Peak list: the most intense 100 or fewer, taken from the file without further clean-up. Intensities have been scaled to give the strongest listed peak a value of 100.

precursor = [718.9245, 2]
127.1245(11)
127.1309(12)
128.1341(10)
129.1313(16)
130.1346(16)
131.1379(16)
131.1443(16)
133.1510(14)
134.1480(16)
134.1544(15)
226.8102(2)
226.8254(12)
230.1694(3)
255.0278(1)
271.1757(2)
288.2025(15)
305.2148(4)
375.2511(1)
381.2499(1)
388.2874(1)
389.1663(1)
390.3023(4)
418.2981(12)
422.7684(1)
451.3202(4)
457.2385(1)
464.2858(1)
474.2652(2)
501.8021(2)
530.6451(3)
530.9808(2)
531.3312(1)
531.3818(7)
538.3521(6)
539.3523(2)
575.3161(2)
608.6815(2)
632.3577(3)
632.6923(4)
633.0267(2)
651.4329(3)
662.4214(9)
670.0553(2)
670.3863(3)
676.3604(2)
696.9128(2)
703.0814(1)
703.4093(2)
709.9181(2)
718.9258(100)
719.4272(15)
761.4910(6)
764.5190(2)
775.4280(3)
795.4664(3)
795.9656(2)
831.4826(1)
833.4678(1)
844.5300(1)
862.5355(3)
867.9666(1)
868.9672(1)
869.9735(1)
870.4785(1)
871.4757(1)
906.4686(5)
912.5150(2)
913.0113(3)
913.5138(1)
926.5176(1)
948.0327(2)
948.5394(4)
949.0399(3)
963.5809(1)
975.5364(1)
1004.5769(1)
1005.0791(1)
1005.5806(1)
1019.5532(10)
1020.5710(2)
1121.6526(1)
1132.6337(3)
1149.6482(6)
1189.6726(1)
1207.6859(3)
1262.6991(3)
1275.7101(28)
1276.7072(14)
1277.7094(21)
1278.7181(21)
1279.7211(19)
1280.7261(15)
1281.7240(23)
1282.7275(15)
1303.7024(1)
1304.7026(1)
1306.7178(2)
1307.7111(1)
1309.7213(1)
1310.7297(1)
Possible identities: {"[TMTpro]-LLMVTTGEIR": "99%"}
Mods: a TMTpro tag on the N-terminus; Elemental formula: C57[13C]7H114N14[15N]2O18S; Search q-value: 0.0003; Taxon: Bdellovibrio bacteriovorus; Measured neutral mass: 1435.834 Da
Assignments: 127.1245 (reporter ion); 127.1309 (reporter ion); 128.1341 (reporter ion); 129.1313 (reporter ion); 130.1346 (reporter ion); 131.1379 (reporter ion); 131.1443 (reporter ion); 133.1510 (reporter ion); 134.1480 (reporter ion); 134.1544 (reporter ion); 271.1757 (y_2-NH3); 288.2025 (y_2); 305.2148 (intact tag); 389.1663 (internal-TTGE); 390.3023 (a_1); 418.2981 (b_1); 457.2385 (y_4-NH3); 474.2652 (y_4); 531.3818 (b_2); 575.3161 (y_5); 662.4214 (b_3); 676.3604 (y_6); 709.9181 (precursor-H2O^2+); 718.9258 (precursor^2+); 719.4272 (precursor^2+ 13C); 761.4910 (b_4); 775.4280 (y_7); 844.5300 (b_5-H2O); 862.5355 (b_5); 906.4686 (y_8); 963.5809 (b_6); 1019.5532 (y_9); 1121.6526 (a_8); 1149.6482 (b_8)

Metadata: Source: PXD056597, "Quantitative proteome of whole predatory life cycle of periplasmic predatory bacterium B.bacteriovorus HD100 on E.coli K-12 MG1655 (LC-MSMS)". Biological source: Bdellovibrio bacteriovorus HD100. Proteins were digested with trypsin. The mass spectrometer was Orbitrap Fusion Lumos.